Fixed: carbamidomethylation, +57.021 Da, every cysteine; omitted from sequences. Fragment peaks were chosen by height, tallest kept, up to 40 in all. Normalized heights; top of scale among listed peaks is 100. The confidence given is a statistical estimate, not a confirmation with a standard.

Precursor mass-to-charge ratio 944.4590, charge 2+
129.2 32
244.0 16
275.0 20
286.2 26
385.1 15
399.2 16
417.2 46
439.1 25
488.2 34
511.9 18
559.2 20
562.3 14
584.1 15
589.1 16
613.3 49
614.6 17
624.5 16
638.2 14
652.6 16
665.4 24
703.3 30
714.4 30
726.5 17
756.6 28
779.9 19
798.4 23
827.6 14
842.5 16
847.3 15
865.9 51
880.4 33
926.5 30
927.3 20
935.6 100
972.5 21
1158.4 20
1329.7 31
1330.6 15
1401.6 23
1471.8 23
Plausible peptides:
* [+42.0106]-DQMAATEQEKTPLQQK (prob. 0.85)
Chemical formula: C78H130N22O30S | Calculated monoisotopic mass: 1886.9044 Da | Precursor error: -0.5 ppm | Matched intensity: 52% | Backbone bonds with an ion: 8 of 15 | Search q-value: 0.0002
Ion assignments:
- 129.2: y1-H2O
- 286.2: b2
- 385.1: y3-H2O
- 399.2: b3-H2O
- 417.2: b3
- 488.2: b4
- 559.2: b5
- 613.3: y5
- 665.4: y11++
- 714.4: y6
- 842.5: y7
- 865.9: y15++
- 935.6: precursor-H2O++
- 1329.7: y11
- 1330.6: y11 isotope
- 1471.8: y13

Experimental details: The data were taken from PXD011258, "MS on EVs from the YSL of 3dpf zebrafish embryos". The sample originates from Danio rerio. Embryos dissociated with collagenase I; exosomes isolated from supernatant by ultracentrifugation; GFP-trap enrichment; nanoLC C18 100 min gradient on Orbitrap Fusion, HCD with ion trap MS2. Sample conditions: material: extracellular vesicles. Proteins were subjected to digestion with trypsin. Peptides were fragmented with HCD and the spectra were recorded on LTQ Orbitrap. Low-resolution MS/MS; allow 0.5 m/z on fragment masses.